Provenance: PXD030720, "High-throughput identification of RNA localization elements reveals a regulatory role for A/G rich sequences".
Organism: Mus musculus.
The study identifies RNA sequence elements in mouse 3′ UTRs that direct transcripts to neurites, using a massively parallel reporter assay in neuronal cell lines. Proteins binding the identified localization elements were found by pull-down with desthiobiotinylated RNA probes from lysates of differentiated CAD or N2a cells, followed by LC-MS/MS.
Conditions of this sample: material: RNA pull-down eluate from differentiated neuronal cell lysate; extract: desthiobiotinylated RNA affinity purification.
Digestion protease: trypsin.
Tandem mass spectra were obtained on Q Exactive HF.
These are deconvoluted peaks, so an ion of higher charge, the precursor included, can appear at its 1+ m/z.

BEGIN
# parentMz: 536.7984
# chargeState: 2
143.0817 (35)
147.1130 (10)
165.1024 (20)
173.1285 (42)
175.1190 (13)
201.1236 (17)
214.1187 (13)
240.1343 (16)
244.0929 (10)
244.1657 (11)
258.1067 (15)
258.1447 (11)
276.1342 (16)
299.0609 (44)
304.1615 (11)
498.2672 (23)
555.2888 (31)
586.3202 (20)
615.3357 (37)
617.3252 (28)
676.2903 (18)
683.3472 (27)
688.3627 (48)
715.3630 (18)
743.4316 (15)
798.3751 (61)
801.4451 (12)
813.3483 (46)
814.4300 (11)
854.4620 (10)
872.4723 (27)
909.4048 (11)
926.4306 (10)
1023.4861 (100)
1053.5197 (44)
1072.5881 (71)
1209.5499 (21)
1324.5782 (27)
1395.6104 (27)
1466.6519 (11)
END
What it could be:
1) SIEKPIEEK (prob. 0.99)
PTMs: none; Elemental formula: C47H81N11O17; Theoretical neutral mass: 1071.5812 Da; Error: +1.0 ppm; Matched intensity: 23%; Bond coverage: 4 of 8; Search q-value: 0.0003; Protein match: ESF1 homolog (Esf1, Q3V1V3); Organism: Mus musculus; Observed mass: 1071.582 Da; Order not fixed by the main ion series: S1-I2, P5-E8
Ions assigned: 147.1130 = y1+ | 173.1285 = a2+ | 201.1236 = b2+ | 258.1447 = y2-H2O+ | 615.3357 = y5+ | 743.4316 = y6+ | 854.4620 = y7-H2O+ | 872.4723 = y7+ | 1072.5881 = prec+